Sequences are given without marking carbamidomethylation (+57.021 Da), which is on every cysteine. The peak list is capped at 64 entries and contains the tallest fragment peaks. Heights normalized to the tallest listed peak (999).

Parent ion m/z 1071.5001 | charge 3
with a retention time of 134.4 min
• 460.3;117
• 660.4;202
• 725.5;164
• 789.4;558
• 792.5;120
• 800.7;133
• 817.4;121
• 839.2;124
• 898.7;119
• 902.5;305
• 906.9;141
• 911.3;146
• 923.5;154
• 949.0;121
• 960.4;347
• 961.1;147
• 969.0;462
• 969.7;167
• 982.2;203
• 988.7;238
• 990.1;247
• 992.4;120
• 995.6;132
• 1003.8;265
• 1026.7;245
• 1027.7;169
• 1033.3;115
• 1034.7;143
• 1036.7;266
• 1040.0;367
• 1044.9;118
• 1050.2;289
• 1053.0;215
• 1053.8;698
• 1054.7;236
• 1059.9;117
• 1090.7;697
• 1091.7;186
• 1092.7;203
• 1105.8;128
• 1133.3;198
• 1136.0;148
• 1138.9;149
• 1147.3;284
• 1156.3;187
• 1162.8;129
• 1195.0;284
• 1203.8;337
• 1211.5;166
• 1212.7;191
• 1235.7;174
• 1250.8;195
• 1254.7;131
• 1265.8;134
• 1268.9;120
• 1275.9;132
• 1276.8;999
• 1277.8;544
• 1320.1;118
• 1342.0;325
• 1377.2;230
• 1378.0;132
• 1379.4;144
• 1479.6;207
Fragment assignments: 460.3 y4, 660.4 y6 +EA, 789.4 y7 +E, 902.5 y8 +I, 1003.8 y9 +T, 1090.7 y10 +S, 1276.8 y11 +W, 982.2 y18++, 1162.8 y21++ +VFD, 1211.5 y22++ +P, 1254.7 y23++ +S, 792.5 b8, 988.7 b10 +PV, 1250.8 b12 +FD, 969.0 b19++, 1105.8 b21++ +WS, 1156.3 b22++ +T, 1212.7 b23++ +I, 1342.0 b25++ +EE, 1377.2 b26++ +A, 1479.6 b28++ +GM[Oxidation], 1147.3 b22-H2O++, 1203.8 b23-H2O++, 1091.7 y10 M+1, 1277.8 y11 M+1
Top hit: NLGIHVASPVFDGANDDDVWSTIEEAGM[Oxidation]AR[Label:13C(6)15N(4)] (prob. 99%)
Molecular formula: C131[13C]6H208N34[15N]4O49S | Theoretical neutral mass: 3211.4756 Da | Protein match: DNA-directed RNA polymerase subunit beta (rpoB, A6QEJ4) | Measured neutral mass: 3211.478 Da | Order taken from the database: N1-A7, F11-D12, G13-V19, G27-M28, A29-R30

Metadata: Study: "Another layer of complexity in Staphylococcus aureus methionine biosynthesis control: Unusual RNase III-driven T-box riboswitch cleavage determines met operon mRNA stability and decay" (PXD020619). Material from Staphylococcus aureus subsp. aureus str. Newman was analysed. Digestion: trypsin. Fragmentation was carried out by CID. Fragment masses are of low resolution, good to about 0.5 m/z.